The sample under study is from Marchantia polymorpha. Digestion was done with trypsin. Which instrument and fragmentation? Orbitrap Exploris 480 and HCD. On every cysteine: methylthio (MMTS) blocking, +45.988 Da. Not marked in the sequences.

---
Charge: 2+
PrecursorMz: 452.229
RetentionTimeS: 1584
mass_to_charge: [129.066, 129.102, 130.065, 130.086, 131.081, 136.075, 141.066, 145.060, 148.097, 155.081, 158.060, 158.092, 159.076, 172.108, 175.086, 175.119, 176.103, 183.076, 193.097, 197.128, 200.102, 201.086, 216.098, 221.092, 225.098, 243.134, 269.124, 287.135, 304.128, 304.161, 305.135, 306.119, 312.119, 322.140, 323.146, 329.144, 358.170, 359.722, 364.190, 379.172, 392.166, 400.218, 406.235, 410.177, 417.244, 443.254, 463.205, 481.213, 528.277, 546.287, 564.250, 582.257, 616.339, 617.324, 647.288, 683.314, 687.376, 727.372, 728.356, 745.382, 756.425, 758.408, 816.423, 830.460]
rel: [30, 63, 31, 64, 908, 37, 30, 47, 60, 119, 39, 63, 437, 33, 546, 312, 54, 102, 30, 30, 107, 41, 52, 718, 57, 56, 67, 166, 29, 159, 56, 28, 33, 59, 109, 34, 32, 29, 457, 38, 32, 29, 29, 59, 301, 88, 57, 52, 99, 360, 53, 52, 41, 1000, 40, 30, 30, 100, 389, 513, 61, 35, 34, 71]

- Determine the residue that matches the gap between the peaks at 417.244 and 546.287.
  Between the peaks lies a gap of 129.043, matching glutamate (E), for which the residue mass is 129.043.

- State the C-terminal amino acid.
  Arginine (R)

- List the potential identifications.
  SAQAELER
Reliability: very high, 99%
Other possibilities: none

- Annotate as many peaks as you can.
  a2: 131.08
b2-H2O: 141.07
y1-NH3: 158.09
b2: 159.08
AQ-CO internal: 172.11
y1: 175.12
AE-H2O internal: 183.08
AQ internal: 200.10
AE internal: 201.09
EL internal: 243.13
b3-H2O: 269.12
b3: 287.14
y2: 304.16
QAE internal: 329.14
b4: 358.17
y6-H2O(2+): 364.19
y3-NH3: 400.22
y3: 417.24
y4-H2O: 528.28
y4: 546.29
y5: 617.32
y6-H2O: 727.37
y6-NH3: 728.36
y6: 745.38
y7: 816.42

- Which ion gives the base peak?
  That peak, m/z 617.324, is y5: the last 5 residues (AELER), charge 1+.

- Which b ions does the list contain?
  b2, b3 and b4.